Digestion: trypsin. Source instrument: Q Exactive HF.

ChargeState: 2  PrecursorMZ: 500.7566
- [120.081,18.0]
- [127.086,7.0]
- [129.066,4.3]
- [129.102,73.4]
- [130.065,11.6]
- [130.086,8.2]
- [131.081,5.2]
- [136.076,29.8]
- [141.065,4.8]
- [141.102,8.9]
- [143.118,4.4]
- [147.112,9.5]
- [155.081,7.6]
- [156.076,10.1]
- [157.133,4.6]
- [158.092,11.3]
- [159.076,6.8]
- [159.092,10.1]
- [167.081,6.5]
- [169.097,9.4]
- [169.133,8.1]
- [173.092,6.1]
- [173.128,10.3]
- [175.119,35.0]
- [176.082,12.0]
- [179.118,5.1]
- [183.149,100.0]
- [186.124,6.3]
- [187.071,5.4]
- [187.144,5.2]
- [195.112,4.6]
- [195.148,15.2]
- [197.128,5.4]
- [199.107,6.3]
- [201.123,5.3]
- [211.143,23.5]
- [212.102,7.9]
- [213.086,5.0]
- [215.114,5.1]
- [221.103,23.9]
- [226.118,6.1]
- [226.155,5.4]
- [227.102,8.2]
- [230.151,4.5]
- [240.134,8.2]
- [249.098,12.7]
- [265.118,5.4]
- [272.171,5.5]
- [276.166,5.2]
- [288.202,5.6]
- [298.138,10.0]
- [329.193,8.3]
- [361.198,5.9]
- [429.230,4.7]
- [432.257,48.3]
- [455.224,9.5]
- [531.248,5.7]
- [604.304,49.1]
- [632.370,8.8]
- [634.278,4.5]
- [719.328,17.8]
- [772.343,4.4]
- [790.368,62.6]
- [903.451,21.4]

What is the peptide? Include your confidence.
1. PIAN(+0.98)GDSLGR, 99%

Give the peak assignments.
y1-NH3 (158.092), internal AN(+0.98)-CO (159.076), internal SL-CO (173.128), y1 (175.119), a2 (183.149), internal AN(+0.98) (187.071), internal SL (201.123), b2 (211.143), y2-NH3 (215.114), y4 (432.257), y6 (604.304), y7 (719.328), y8 (790.368), y9 (903.451)

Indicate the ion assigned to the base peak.
For m/z 183.149, the assignment is a2: the first 2 residues (PI), charge 1+, minus CO.

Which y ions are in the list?
y1, y4, y6, y7, y8 and y9.